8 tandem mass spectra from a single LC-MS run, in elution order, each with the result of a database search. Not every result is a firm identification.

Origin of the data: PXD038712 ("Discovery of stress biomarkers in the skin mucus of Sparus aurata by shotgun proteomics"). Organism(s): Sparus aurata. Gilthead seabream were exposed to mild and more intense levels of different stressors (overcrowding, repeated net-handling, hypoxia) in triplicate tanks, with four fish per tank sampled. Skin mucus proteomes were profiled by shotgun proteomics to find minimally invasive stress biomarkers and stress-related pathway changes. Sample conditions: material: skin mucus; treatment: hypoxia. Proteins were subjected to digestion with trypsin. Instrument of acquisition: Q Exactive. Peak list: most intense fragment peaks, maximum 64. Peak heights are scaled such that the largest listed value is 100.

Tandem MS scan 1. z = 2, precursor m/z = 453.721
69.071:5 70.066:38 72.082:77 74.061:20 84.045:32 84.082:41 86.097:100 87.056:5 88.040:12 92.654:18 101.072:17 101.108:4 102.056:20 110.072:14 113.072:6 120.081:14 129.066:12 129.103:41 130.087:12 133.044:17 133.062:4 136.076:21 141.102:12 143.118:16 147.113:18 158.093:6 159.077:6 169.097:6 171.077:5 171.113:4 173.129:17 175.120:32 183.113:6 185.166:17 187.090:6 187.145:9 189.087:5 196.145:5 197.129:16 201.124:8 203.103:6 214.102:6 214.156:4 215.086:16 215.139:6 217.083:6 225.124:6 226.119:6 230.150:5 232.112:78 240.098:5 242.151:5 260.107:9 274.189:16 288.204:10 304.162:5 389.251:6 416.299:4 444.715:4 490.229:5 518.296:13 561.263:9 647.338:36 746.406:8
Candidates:
1. C[+57.0215]VEETLR (0.90)
Mods: carbamidomethylation on C1
Formula: C36H63N11O14S
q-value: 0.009
Protein's organism: Sparus aurata
Neutral mass: 905.427 Da
Order not fixed by the main ion series: none
Peaks accounted for: 86.097: Imm-L/I, 232.112: a2, 72.082: Imm-V, 647.338: y5, 84.045: Imm-E-H2O, 175.120: y1, 102.056: Imm-E, 74.061: Imm-T, 133.044: a1, 518.296: y4, 288.204: y2, 260.107: b2, 746.406: y6, 389.251: y3, 158.093: y1-NH3, 444.715: precursor-H2O^2+

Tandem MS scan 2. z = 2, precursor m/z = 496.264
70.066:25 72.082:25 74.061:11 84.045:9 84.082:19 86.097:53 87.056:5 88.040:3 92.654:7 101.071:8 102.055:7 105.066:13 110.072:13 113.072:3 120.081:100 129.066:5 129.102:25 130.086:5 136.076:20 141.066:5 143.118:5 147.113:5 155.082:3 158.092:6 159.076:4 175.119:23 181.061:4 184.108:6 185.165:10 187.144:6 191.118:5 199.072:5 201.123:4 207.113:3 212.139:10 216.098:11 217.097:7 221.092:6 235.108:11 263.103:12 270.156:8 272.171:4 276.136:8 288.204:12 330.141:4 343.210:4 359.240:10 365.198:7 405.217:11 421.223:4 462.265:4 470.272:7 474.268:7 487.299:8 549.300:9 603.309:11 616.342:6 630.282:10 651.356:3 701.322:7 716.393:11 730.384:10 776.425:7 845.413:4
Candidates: none found
Neutral mass: 990.513 Da

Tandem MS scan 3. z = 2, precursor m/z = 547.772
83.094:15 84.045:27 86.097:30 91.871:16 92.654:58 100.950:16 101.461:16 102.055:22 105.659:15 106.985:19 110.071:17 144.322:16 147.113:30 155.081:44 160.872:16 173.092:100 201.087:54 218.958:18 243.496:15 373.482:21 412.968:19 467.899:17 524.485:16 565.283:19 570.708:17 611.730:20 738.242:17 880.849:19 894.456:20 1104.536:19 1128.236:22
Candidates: no confident match
Neutral mass: 1093.529 Da

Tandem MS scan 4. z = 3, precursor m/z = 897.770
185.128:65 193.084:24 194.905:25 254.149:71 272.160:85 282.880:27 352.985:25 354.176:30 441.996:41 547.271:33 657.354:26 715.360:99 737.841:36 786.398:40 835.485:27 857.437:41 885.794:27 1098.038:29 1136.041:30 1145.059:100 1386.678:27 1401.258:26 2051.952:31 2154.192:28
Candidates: unassigned
Neutral mass: 2690.288 Da

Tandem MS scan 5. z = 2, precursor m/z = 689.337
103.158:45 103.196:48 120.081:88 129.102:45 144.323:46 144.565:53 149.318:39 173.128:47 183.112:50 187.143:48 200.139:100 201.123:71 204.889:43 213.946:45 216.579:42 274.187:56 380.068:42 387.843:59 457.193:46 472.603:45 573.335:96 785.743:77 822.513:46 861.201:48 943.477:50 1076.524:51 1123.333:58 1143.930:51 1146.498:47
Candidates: unassigned
Neutral mass: 1376.659 Da

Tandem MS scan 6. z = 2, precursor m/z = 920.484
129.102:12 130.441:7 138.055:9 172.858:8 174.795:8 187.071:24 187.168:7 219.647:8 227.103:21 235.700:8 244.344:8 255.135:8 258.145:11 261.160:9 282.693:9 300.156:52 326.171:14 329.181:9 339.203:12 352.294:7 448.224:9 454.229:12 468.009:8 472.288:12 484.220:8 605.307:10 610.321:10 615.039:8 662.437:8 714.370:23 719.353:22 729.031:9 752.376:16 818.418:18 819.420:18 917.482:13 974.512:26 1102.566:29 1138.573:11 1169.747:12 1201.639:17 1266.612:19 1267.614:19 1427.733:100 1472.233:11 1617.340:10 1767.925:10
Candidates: none found
Neutral mass: 1838.953 Da

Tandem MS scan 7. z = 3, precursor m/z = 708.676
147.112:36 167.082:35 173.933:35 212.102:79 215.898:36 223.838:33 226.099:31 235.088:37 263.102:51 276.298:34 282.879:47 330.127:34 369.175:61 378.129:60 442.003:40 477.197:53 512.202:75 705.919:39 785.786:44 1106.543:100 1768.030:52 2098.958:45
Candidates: none found
Neutral mass: 2123.006 Da

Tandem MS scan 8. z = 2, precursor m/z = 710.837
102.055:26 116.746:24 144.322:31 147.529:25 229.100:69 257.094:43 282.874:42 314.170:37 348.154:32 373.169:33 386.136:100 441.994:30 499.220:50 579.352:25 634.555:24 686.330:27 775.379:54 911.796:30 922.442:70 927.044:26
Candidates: none found
Neutral mass: 1419.659 Da